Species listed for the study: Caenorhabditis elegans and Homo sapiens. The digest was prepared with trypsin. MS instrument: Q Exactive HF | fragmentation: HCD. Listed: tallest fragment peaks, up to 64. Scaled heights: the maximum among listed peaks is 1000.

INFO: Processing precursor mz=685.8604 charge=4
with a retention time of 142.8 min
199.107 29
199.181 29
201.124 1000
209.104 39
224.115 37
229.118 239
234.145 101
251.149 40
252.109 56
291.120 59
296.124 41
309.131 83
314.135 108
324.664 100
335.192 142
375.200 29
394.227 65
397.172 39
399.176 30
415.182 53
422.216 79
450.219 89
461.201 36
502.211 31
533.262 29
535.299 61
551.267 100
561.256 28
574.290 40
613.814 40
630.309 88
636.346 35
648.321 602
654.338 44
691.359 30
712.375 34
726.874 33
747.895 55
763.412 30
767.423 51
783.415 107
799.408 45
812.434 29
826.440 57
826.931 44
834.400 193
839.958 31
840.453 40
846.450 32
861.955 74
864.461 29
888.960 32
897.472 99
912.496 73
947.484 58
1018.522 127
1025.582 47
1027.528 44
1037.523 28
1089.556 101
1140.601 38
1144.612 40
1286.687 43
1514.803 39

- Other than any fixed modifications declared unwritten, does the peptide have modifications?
  No.

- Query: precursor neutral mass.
  First m/z − 1.00728, then × 4: 2739.412 Da.

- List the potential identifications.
  #1 DLIGNHLTYLLFNHAAIWPTDTSK 99%

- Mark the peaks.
  199.107 = int(PT) | 201.124 = a2 | 209.104 = int(HA) | 224.115 = int(NH-28) | 229.118 = b2 | 234.145 = y2 | 251.149 = int(HL) | 252.109 = int(NH) | 296.124 = int(PTD-18) | 309.131 = int(GNH) | 314.135 = int(PTD) | 324.664 = y6^2 | 335.192 = y3 | 375.200 = int(LFN) | 399.176 = int(FNH) | 415.182 = int(PTDT) | 422.216 = int(IGNH) | 450.219 = y4 | 533.262 = y5-18 | 551.267 = y5 | 613.814 = y11^2 | 630.309 = y6-18 | 636.346 = b17^3 | 648.321 = y6 | 763.412 = b7 | 826.440 = b14^2 | 834.400 = y7 | 846.450 = b8-18 | 861.955 = b15^2 | 864.461 = b8 | 888.960 = b16-17^2 | 897.472 = b16^2 | 947.484 = y8 | 1018.522 = y9 | 1027.528 = b9 | 1089.556 = y10 | 1140.601 = b10 | 1514.803 = b13

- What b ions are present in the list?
  b2, b7, b8, b9, b10, b13, b14, b15, b16 and b17.

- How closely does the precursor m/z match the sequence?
  Taking 685.8578 as the calculated m/z, the error equals +3.8 ppm.

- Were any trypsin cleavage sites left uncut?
  Missed cleavages: none.